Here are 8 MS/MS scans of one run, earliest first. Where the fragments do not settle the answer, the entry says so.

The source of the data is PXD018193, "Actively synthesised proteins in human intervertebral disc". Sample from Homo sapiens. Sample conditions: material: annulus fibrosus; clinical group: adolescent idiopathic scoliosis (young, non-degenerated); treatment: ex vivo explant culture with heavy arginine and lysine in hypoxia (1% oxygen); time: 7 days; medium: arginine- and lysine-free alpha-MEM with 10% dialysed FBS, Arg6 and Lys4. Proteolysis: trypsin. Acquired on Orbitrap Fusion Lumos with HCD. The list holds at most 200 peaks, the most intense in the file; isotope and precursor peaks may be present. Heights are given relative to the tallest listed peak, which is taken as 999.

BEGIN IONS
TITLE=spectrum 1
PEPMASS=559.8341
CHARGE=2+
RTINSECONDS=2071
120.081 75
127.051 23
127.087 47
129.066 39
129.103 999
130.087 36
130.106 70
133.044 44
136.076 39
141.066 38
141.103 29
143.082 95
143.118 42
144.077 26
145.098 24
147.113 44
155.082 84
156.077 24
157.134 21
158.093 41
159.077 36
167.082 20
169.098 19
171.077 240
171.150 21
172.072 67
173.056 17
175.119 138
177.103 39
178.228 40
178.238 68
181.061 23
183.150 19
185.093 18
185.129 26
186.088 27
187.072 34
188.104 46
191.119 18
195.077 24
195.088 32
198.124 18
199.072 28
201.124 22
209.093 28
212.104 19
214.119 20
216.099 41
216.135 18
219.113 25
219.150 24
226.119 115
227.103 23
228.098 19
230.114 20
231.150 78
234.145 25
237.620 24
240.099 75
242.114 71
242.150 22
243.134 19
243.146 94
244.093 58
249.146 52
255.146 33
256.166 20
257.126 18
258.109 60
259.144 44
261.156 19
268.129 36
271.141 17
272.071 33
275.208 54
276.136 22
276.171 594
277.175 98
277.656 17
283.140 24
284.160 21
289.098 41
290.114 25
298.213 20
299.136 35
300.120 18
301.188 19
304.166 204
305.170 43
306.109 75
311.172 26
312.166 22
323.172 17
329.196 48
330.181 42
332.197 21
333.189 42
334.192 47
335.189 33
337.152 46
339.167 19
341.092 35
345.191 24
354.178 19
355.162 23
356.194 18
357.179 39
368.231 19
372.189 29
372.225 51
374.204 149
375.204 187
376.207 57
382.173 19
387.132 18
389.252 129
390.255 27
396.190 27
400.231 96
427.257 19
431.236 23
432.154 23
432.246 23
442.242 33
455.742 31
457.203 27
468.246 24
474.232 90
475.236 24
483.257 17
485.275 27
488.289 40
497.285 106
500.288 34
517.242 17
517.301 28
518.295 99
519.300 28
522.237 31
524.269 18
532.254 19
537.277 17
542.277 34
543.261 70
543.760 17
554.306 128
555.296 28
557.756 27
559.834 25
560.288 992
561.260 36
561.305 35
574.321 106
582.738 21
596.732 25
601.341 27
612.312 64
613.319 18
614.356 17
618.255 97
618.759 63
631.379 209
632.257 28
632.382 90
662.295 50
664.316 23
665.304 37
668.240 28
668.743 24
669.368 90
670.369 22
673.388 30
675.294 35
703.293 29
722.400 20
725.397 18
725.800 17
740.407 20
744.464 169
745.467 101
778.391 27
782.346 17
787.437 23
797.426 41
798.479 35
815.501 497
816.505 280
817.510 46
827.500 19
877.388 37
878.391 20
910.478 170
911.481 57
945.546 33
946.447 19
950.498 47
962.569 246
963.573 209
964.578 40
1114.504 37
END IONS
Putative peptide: (cam)-VFAILENKK (confidence 85%)
Modified residues: carbamidomethylation on the N-terminus
Monoisotopic mass: 1117.6495 Da
Error: +3.7 ppm
Share of listed intensity explained: 44%
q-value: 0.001
Fragment matches: 147.113 y1, 275.208 y2, 389.252 y3, 518.295 y4, 631.379 y5, 744.464 y6, 815.501 y7, 962.569 y8, 304.166 b2, 375.204 b3, 488.289 b4, 130.087 y1-NH3, 372.225 y3-NH3, 500.288 y4-H2O, 614.356 y5-NH3, 798.479 y7-NH3, 945.546 y8-NH3, 129.103 a1, 276.171 a2, 559.834 precursor 2+, 157.134 internal AI-CO, 185.129 internal AI, 191.119 internal FA-CO, 216.099 internal EN-CO, 219.113 internal FA, 243.134 internal LE, 243.146 internal NK, 244.093 internal EN, 298.213 internal AIL, 332.197 internal FAI, 339.167 internal LEN-H2O, 354.178 internal ENK-H2O, 357.179 internal LEN, 372.189 internal ENK, 427.257 internal AILE, 485.275 internal LENK, 120.081 imm. F, 130.106 a1 iso1, 277.175 a2 iso1, 305.170 b2 iso1, 376.207 b3 iso1, 390.255 y3 iso1, 519.300 y4 iso1, 632.382 y5 iso1, 745.467 y6 iso1, 816.505 y7 iso1, 817.510 y7 iso2, 963.573 y8 iso1, 964.578 y8 iso2

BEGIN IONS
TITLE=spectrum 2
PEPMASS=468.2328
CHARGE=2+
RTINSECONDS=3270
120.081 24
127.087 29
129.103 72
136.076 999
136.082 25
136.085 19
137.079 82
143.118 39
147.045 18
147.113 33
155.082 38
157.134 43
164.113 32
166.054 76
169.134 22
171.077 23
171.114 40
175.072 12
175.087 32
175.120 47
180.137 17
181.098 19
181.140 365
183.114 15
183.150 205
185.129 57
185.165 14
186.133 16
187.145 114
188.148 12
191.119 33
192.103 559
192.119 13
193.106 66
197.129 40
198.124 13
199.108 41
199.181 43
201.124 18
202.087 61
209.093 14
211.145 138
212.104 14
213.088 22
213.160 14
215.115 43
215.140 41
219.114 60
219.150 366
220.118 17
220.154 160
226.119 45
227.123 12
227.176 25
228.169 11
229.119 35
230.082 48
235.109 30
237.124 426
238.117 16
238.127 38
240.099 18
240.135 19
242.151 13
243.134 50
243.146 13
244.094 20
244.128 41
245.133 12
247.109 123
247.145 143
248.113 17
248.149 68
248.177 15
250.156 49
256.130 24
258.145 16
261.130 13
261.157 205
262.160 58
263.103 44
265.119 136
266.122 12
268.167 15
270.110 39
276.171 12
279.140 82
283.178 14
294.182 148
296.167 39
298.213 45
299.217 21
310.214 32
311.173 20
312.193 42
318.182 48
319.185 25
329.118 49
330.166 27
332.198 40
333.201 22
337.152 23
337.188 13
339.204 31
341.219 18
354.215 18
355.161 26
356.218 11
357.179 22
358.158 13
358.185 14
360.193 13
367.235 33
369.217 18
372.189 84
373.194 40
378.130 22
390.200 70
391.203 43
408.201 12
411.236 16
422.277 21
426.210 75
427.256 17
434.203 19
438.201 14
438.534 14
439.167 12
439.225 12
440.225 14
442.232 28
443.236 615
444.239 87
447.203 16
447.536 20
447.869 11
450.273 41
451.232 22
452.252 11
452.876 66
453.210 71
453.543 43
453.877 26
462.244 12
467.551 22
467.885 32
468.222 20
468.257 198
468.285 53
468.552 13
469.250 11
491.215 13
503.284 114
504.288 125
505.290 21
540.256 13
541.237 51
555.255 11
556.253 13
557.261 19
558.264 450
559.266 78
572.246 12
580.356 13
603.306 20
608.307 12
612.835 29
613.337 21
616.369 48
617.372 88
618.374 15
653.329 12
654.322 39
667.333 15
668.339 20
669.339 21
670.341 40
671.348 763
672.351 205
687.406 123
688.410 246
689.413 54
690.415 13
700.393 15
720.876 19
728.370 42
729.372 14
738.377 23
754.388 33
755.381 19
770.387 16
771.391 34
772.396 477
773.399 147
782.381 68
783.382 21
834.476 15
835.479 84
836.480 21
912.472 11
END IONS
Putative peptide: YTLDFDR(+6) (confidence 99%)
Modified residues: a heavy SILAC label on R7
Monoisotopic mass: 934.4492 Da
Error: +2.0 ppm
Share of listed intensity explained: 46%
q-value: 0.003
Fragment matches: 181.140 y1, 296.167 y2, 443.236 y3, 558.264 y4, 671.348 y5, 772.396 y6, 265.119 b2, 164.113 y1-NH3, 279.140 y2-NH3, 426.210 y3-NH3, 540.256 y4-H2O, 541.237 y4-NH3, 654.322 y5-NH3, 754.388 y6-H2O, 247.109 b2-H2O, 360.193 b3-H2O, 237.124 a2, 187.145 internal TL-CO, 197.129 internal TL-H2O, 201.124 internal LD-CO, 215.140 internal TL, 229.119 internal LD, 235.109 internal DF-CO, 263.103 internal DF, 330.166 internal TLD, 378.130 internal DFD, 491.215 internal LDFD, 120.081 imm. F, 136.076 imm. Y, 137.079 imm. Y iso1, 188.148 internal TL-CO iso1, 238.127 a2 iso1, 248.113 b2-H2O iso1, 266.122 b2 iso1, 444.239 y3 iso1, 559.266 y4 iso1, 672.351 y5 iso1, 773.399 y6 iso1

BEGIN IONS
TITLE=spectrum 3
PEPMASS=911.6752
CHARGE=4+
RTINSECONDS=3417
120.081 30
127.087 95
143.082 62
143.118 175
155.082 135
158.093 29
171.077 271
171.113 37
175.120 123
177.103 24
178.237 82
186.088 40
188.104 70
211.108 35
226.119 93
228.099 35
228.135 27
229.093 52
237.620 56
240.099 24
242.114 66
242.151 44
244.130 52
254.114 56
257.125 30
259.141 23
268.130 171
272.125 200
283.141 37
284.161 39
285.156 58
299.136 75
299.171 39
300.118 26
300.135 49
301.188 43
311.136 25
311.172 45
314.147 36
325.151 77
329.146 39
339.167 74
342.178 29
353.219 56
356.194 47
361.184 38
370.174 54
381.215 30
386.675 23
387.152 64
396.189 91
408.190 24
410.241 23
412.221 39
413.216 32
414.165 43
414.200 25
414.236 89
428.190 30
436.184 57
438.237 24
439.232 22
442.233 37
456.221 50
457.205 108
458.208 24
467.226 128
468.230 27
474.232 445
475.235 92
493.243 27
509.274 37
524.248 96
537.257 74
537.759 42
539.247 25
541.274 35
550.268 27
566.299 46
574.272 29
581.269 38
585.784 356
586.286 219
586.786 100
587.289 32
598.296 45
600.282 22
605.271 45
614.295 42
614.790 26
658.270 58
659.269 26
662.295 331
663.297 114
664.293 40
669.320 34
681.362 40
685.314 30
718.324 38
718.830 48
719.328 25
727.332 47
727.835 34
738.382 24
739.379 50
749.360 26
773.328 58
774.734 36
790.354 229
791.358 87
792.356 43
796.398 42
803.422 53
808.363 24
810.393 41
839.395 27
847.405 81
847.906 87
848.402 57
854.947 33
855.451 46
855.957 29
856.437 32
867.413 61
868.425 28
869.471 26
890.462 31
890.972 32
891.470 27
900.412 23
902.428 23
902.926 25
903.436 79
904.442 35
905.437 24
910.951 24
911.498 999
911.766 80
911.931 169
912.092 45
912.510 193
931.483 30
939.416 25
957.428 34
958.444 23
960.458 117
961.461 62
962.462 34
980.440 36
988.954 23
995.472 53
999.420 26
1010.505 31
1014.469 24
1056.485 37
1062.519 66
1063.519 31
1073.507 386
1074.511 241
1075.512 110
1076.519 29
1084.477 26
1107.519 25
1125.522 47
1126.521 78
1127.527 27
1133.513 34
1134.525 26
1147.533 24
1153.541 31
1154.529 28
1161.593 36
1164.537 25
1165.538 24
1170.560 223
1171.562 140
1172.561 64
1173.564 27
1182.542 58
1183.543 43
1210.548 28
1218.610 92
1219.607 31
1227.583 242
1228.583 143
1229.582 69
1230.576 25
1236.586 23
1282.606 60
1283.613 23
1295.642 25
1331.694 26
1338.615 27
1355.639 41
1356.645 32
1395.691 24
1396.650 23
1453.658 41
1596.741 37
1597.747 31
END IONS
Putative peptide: no peptide assigned

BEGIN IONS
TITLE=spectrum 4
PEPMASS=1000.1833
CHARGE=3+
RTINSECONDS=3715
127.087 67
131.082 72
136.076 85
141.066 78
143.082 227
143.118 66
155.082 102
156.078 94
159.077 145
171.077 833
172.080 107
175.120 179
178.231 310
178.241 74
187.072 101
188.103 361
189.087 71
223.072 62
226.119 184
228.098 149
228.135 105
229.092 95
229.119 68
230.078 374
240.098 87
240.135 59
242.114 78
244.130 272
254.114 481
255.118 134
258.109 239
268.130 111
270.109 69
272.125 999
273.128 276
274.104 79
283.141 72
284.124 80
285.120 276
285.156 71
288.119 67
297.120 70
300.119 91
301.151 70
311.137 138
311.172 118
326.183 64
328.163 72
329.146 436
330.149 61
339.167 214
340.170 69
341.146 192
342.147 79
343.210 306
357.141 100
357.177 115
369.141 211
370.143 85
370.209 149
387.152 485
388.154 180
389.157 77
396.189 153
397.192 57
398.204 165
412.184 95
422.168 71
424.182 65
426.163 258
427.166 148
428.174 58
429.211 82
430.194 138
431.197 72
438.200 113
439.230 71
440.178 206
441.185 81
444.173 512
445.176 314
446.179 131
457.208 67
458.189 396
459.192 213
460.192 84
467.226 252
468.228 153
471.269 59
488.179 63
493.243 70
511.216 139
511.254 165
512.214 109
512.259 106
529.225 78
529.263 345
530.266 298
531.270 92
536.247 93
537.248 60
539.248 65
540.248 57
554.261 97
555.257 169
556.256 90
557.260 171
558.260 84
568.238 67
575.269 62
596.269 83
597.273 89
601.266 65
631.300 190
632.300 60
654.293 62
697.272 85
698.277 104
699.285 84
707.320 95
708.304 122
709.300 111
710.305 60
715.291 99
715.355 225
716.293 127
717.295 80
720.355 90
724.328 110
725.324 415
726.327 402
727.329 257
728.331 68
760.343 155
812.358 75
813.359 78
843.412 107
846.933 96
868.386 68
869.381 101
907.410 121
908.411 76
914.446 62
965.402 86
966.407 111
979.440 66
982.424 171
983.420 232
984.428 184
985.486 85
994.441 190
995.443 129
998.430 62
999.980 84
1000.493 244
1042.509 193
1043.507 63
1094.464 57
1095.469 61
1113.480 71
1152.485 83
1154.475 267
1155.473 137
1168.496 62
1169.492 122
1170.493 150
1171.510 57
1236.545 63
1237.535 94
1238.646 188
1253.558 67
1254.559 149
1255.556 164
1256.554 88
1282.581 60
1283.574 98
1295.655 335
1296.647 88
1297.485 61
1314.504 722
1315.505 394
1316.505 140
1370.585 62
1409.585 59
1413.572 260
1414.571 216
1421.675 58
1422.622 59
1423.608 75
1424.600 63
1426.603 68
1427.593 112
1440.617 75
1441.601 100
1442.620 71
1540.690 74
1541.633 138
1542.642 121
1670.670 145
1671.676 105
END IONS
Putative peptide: unidentified

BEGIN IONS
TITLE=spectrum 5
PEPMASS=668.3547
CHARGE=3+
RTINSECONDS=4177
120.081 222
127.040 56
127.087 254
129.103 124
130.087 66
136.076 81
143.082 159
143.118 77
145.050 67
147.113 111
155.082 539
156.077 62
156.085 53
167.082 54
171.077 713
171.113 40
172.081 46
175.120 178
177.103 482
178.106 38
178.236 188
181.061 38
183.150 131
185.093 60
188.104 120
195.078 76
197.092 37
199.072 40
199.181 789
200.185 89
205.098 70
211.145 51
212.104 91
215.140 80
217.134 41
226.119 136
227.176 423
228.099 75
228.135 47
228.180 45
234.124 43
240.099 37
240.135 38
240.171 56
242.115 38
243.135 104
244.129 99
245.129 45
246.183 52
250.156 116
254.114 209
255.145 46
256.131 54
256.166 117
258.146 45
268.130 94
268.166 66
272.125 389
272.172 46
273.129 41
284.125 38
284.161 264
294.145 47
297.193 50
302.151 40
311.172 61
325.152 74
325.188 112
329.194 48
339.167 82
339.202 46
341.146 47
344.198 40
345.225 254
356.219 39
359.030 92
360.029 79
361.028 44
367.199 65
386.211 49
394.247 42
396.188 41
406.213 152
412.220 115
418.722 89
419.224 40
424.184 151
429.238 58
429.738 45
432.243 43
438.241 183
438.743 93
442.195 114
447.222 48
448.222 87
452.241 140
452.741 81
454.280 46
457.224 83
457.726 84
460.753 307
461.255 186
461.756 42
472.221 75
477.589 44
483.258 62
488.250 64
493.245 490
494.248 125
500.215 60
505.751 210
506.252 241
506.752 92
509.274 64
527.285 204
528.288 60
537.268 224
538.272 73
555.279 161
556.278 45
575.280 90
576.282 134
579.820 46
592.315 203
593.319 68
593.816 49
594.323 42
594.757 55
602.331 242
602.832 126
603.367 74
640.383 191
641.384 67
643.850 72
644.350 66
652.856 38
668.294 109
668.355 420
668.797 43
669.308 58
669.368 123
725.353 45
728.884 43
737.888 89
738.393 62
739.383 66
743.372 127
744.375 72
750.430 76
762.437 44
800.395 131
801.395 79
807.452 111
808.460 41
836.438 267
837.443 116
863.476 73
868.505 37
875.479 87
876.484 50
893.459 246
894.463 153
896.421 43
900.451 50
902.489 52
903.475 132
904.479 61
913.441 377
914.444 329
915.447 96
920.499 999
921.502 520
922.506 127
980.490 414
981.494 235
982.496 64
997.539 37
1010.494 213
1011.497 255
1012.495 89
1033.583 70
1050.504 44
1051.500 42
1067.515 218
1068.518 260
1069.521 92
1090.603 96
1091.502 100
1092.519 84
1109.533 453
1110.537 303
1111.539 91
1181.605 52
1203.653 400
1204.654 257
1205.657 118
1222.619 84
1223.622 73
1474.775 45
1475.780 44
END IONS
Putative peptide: no reliable match

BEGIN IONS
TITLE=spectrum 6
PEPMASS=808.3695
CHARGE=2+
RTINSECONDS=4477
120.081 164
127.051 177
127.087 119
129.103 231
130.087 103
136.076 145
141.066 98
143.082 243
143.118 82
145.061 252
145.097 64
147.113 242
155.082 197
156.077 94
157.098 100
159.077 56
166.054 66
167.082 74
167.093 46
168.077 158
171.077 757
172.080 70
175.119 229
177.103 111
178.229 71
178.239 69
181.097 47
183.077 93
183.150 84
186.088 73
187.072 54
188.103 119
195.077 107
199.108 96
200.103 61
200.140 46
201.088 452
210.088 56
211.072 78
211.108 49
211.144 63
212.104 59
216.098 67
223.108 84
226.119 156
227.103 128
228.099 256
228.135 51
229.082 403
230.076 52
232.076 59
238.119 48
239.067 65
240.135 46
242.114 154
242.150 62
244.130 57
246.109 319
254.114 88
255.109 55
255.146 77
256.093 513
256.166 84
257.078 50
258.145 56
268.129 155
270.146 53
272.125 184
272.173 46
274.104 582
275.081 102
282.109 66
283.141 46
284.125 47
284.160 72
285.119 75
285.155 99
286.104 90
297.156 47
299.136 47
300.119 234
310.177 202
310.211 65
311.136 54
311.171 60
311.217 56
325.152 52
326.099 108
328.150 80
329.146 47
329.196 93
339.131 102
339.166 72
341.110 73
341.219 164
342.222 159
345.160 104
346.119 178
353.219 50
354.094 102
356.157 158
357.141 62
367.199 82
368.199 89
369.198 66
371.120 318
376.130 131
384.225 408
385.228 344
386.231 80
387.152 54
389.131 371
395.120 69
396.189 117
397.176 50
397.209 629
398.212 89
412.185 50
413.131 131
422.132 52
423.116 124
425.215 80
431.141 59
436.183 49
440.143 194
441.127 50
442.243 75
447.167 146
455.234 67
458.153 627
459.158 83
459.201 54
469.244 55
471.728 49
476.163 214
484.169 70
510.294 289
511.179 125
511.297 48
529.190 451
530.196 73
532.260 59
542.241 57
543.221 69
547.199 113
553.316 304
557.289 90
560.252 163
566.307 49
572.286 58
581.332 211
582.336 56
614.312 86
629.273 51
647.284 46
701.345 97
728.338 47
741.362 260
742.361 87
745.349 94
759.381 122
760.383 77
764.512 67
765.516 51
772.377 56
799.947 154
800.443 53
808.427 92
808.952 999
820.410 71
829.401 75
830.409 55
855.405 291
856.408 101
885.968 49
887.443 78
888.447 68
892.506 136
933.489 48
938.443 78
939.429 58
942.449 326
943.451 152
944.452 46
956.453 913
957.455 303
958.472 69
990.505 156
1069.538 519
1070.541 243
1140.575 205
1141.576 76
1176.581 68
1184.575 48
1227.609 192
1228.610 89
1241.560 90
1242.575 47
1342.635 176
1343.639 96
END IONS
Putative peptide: (cam)-DTDSAITNC(cam)ALSYK (confidence 70%)
Fragment matches: 147.113 y1, 310.177 y2, 397.209 y3, 510.294 y4, 581.332 y5, 741.362 y6, 855.405 y7, 956.453 y8, 1069.538 y9, 1140.575 y10, 1227.609 y11, 614.312 y11 2+, 1342.635 y12, 274.104 b2, 389.131 b3, 476.163 b4, 547.199 b5, 129.103 y1-H2O, 130.087 y1-NH3, 938.443 y8-H2O, 939.429 y8-NH3, 256.093 b2-H2O, 371.120 b3-H2O, 458.153 b4-H2O, 529.190 b5-H2O, 145.061 a1, 246.109 a2, 141.066 internal SA-H2O, 159.077 internal SA, 188.103 internal TN-CO, 216.098 internal TN, 232.076 internal C(cam)A, 275.081 internal NC(cam), 345.160 internal C(cam)AL, 346.119 internal NC(cam)A, 376.130 internal TNC(cam), 447.167 internal TNC(cam)A, 459.201 internal NC(cam)AL, 136.076 imm. Y, 398.212 y3 iso1, 459.158 b4-H2O iso1, 511.297 y4 iso1, 530.196 b5-H2O iso1, 582.336 y5 iso1, 742.361 y6 iso1, 856.408 y7 iso1, 957.455 y8 iso1, 1070.541 y9 iso1, 1141.576 y10 iso1, 1228.610 y11 iso1, 1343.639 y12 iso1

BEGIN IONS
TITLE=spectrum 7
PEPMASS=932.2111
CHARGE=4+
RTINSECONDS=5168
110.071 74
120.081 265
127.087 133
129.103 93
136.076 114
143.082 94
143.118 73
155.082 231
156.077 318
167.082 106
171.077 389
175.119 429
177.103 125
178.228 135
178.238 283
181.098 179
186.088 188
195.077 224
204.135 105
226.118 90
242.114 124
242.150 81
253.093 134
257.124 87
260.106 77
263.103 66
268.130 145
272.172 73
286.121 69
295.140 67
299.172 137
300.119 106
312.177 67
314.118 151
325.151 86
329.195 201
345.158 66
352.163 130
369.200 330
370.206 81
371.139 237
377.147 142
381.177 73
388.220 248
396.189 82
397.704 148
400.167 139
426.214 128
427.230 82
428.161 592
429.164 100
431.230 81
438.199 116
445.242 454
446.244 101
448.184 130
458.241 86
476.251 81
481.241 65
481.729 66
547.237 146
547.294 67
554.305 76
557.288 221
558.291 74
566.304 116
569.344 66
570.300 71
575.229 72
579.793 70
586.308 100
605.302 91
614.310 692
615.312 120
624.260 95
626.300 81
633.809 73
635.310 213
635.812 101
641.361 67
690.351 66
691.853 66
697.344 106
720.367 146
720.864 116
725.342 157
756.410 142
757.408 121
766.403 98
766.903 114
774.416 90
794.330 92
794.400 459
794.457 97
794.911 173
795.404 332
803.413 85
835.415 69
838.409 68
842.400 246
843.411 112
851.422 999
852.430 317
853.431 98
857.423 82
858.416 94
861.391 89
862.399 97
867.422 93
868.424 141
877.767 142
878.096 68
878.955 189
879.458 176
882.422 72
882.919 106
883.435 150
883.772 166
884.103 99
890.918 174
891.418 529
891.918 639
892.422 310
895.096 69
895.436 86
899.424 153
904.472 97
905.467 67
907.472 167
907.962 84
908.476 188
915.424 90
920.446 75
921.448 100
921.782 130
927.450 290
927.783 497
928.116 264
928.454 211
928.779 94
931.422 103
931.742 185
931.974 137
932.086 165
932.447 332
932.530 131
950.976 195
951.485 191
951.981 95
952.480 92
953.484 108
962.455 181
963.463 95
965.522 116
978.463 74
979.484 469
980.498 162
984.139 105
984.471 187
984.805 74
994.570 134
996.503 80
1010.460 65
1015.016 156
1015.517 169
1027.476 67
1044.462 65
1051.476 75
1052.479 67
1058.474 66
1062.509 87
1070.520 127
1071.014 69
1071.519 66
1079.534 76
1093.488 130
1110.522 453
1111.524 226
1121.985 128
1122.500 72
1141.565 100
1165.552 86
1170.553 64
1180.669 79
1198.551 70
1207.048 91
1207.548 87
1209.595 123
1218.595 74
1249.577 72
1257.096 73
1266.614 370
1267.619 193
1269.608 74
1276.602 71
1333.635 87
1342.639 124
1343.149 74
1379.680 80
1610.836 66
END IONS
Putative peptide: none found

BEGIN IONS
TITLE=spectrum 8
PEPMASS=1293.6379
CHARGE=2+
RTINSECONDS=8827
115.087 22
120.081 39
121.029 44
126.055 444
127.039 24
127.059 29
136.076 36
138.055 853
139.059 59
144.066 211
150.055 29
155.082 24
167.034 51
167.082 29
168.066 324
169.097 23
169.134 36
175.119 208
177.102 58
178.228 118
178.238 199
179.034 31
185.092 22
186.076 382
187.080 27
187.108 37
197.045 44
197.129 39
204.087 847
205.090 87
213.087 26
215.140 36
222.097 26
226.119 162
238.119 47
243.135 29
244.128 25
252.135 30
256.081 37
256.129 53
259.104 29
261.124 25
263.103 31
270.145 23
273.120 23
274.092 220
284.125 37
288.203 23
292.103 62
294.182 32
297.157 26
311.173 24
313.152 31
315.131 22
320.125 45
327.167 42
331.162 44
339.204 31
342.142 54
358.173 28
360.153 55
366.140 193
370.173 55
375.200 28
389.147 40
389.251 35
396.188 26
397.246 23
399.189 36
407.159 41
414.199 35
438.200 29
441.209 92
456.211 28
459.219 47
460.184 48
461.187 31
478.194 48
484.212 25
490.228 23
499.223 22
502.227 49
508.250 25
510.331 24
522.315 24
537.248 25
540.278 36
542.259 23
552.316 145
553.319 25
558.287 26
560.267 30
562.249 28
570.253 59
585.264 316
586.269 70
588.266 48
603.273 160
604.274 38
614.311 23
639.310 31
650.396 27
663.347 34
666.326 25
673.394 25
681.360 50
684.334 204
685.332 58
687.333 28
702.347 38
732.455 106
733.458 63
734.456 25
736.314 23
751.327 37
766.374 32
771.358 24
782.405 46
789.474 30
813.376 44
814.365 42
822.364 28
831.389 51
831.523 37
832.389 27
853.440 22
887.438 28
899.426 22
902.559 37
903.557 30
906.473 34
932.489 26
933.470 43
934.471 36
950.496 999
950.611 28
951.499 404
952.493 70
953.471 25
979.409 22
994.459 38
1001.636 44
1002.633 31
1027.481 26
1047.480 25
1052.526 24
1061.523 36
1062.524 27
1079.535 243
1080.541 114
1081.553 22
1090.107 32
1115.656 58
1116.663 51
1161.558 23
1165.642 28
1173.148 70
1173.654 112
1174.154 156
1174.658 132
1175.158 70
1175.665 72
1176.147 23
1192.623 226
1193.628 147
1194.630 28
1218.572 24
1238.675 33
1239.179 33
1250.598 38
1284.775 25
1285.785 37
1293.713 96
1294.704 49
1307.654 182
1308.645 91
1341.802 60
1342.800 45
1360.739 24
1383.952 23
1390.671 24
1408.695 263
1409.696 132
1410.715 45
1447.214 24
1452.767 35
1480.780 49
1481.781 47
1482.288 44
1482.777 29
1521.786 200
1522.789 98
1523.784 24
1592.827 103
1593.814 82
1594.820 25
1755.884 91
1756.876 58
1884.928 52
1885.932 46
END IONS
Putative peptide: (carb)-TVSGNTVEYALTDLEPATEYTLR (confidence 90%)
Modified residues: carbamylation on the N-terminus
Monoisotopic mass: 2585.2497 Da
Error: +4.5 ppm
Share of listed intensity explained: 40%
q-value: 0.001
Fragment matches: 175.119 y1, 288.203 y2, 389.251 y3, 552.316 y4, 681.360 y5, 782.405 y6, 853.440 y7, 950.496 y8, 1079.535 y9, 1192.623 y10, 1307.654 y11, 1408.695 y12, 1521.786 y13, 1592.827 y14, 1755.884 y15, 1884.928 y16, 244.128 b2, 331.162 b3, 502.227 b5, 603.273 b6, 702.347 b7, 831.389 b8, 994.459 b9, 663.347 y5-H2O, 932.489 y8-H2O, 933.470 y8-NH3, 1061.523 y9-H2O, 226.119 b2-H2O, 313.152 b3-H2O, 370.173 b4-H2O, 484.212 b5-H2O, 585.264 b6-H2O, 684.334 b7-H2O, 813.376 b8-H2O, 814.365 b8-NH3, 1047.480 b10-H2O, 1161.558 b11-NH3, 252.135 internal PAT-H2O, 259.104 internal SGN, 270.145 internal PAT, 273.120 internal GNT, 358.173 internal VSGN, 360.153 internal SGNT, 399.189 internal EPAT, 562.249 internal PATEY, 136.076 imm. Y, 553.319 y4 iso1, 586.269 b6-H2O iso1, 604.274 b6 iso1, 685.332 b7-H2O iso1, 832.389 b8 iso1, 934.471 y8-NH3 iso1, 951.499 y8 iso1, 1062.524 y9-H2O iso1, 1080.541 y9 iso1, 1081.553 y9 iso2, 1193.628 y10 iso1, 1194.630 y10 iso2, 1409.696 y12 iso1, 1522.789 y13 iso1, 1523.784 y13 iso2, 1756.876 y15 iso1, 1885.932 y16 iso1